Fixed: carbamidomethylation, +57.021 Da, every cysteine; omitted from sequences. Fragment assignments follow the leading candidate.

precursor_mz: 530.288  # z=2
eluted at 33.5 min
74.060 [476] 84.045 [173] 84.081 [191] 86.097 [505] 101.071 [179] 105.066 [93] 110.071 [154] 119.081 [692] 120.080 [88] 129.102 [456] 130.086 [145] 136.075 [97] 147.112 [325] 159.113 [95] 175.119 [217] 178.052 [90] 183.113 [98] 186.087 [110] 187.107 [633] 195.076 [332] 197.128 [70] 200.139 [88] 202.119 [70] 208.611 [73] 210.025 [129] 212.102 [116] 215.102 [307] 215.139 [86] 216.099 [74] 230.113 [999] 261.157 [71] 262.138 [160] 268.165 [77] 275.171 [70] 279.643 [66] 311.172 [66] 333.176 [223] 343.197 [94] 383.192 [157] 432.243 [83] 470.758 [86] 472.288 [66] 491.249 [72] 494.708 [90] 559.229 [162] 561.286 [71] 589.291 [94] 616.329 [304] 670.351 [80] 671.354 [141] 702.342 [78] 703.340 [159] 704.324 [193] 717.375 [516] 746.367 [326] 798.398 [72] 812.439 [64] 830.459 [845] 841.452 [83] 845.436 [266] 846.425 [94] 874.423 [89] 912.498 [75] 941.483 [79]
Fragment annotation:
a1 74.060
Q-17 immonium 84.045
K-17 immonium 84.081
L/I immonium 86.097
Q immonium 101.071
y1-18 129.102
y1-17 130.086
y1 147.112
internal PV 197.128
a2 202.119
b2-18 212.102
internal LT 215.139
b2 230.113
y2 262.138
internal PVA 268.165
y3 333.176
b3 343.197
internal PVAD 383.192
y4 432.243
y9-18^2 470.758
y6 616.329
y7 717.375
y8 830.459
y9-17 941.483
Assignment: TQLTSPVADK (prob. 99%)
Mods: none
Monoisotopic mass: 1058.5608 Da
Explained intensity: 52%
Backbone bonds with an ion: 7 of 9
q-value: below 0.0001
Source protein: NADH-quinone oxidoreductase (RAM_02695, A0A9R0NR27)
Location: 96-105
Species: Amycolatopsis mediterranei
Order taken from the database: T1-Q2, S5-P6

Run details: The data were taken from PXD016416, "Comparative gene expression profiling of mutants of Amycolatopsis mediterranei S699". The biological source of the sample is Amycolatopsis mediterranei S699. Proteome profiling compares wild type Amycolatopsis mediterranei S699 with the mutant DCO#34, which produces 24-desmethylrifamycin B, at 42 h and 96 h of growth to study how rifamycin and its analog are made. A strain that does not produce the analog serves as negative control. The peptides result from digestion with trypsin. Instrument | Q Exactive.